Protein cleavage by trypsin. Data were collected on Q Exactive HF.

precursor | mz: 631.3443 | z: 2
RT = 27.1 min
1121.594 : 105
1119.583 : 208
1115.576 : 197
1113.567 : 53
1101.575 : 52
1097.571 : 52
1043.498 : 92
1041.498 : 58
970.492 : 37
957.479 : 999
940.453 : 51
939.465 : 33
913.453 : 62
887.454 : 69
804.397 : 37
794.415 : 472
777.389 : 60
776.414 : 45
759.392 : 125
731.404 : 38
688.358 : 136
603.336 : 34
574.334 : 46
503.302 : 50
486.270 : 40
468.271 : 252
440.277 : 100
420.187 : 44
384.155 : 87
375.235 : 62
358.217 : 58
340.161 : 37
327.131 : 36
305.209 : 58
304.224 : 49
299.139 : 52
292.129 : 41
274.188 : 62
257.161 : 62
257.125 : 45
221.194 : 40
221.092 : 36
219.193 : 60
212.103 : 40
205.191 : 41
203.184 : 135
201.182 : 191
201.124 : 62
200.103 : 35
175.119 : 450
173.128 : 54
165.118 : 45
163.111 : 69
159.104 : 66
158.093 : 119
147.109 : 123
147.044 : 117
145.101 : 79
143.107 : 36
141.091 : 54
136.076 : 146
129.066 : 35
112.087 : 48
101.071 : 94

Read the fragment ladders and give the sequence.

For the precursor at m/z 631.3443 in charge state 2+, the neutral mass is 1260.674 Da.

y series, C-terminal end first, starting from the mass of water plus a proton (19.018):
y1 175.119: +156.101 = R
y2 274.188: +99.069 = V
y3 375.235: +101.047 = T
y4 503.302: +128.067 = Q
y5 574.334: +71.032 = A
y7 794.415: +220.081 = a gap that could be G + Y
Final y -> MH+: 467.27 = Y with the terminal +304.21

b ions, from the N-terminus, starting at a proton (1.007):
b1 468.271: +467.264 = Y with the terminal +304.21
b3 688.358: +220.087 = a gap that could be G + Y
b4 759.392: +71.034 = A
b5 887.454: +128.062 = Q
Step from the last b ion to MH+ less water: 356.22 = a gap of unknown composition

The steps fix (itraq8)-Y[220.087]AQTVR, where a mass stands for residues that they leave open.

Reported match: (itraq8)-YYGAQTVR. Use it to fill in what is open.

The gap of 220.087 is YG, calculated 220.085.
Its calculated mass is 1260.677 Da, and the precursor gives 1260.674.

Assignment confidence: 99%
Interpreted peaks:
y7 794.415
y1 175.119
b1 468.271
Imm-Y 136.076
b3 688.358
b4 759.392
y1-NH3 158.093
a1 440.277
Imm-Q 101.071
b5 887.454
y2 274.188
y2-NH3 257.161
y3 375.235
y7-NH3 777.389
y4 503.302
Imm-R-NH3 112.087
y5 574.334
internal GAQ 257.125
y7-H2O 776.414
internal YGAQ 420.187
internal YGA 292.129
y4-NH3 486.270
a4 731.404
b6-H2O 970.492
a2 603.336